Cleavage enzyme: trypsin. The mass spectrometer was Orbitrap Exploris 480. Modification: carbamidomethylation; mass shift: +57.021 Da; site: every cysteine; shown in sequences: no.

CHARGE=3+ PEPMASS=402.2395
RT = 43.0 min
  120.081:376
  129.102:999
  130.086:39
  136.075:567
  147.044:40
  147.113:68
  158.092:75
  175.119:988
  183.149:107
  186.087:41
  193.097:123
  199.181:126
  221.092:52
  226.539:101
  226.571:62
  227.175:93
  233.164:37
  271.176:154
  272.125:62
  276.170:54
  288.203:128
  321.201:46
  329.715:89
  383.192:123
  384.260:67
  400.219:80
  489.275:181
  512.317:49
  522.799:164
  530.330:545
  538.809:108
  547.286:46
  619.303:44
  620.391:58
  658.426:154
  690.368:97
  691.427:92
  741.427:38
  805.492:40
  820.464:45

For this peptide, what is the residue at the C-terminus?
Arginine (R)

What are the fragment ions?
- y1 +R, 175.119
- y2 +L, 288.203
- y4 +EL, 530.330
- y5 +K, 658.426
- y5(2+), 329.715
- y6 +F, 805.492
- y8(2+) +GD, 489.275
- y9(2+) +V, 538.809
- b4, 400.219
- b5 +F, 547.286
- y1-NH3, 158.092
- y2-NH3, 271.176
- y3-NH3, 384.260
- y4-H2O, 512.317
- y5-NH3(2+), 321.201
- b4-NH3, 383.192
- int(LL-CO), 199.181
- int(LL), 227.175
- int(VGD), 272.125
- int(FK), 276.170
- immonium F, 120.081

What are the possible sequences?
KVGDFKELLR
Probability correct: 99%

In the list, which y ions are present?
y1, y2, y4, y5, y6, y8 and y9.

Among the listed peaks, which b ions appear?
b4 and b5.

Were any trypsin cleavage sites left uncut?
The peptide has 2, after K1 and K6.